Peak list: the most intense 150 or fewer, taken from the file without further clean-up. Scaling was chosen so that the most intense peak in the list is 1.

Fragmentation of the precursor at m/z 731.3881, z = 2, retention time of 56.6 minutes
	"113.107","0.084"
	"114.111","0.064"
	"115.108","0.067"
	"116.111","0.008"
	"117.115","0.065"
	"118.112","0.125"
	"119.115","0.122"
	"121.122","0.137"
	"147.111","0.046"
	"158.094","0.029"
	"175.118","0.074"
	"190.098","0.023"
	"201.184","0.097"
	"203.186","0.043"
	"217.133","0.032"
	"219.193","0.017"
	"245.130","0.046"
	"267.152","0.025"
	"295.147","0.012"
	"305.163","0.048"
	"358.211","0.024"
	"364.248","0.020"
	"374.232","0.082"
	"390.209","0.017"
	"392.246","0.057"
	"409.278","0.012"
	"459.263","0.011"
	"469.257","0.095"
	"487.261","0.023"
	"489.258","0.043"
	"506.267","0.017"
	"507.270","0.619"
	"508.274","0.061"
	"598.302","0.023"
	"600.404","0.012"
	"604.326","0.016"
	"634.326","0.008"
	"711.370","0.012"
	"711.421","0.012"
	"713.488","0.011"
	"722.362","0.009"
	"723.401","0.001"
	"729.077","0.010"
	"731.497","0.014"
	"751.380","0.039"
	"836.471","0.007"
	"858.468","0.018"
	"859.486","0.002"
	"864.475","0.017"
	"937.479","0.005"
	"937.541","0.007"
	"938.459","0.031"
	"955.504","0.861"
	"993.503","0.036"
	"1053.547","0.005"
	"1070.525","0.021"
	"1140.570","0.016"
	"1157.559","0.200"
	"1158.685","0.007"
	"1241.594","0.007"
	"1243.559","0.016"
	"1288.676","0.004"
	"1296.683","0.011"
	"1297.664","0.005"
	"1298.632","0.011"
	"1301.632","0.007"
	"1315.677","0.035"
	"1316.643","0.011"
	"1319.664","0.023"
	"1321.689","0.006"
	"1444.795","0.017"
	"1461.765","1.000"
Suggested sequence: (itraq8)-SDPFLEFFR
Certainty: confident, 99%
PTMs: an iTRAQ 8-plex tag on the N-terminus; Molecular formula: C63[13C]7H100N15[15N]O18; Mass error: +0.7 ppm; Intensity explained: 81%; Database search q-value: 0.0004; Species: Homo sapiens; Measured neutral mass: 1460.762 Da; Stretches of unproven order: none
Ion assignments:
175.12,y1
469.26,y3
598.30,y4
711.37,y5
955.50,y7
1070.53,y8
392.25,b1
507.27,b2
604.33,b3
751.38,b4
864.48,b5
993.50,b6
1140.57,b7
158.09,y1-NH3
305.16,y2-NH3
937.48,y7-H2O
938.46,y7-NH3
489.26,b2-H2O
364.25,a1
723.40,a4
1461.77,parent
217.13,internal PF-CO
245.13,internal PF
358.21,internal PFL
634.33,internal PFLEF
113.11,reporter
114.11,reporter
115.11,reporter
116.11,reporter
117.12,reporter
118.11,reporter
119.12,reporter
121.12,reporter
508.27,b2 13C

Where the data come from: Taxon: Homo sapiens. Experimental condition: strain: Calu-3; material: cells. Digestion protease: trypsin. The measurements were made on TripleTOF 5600.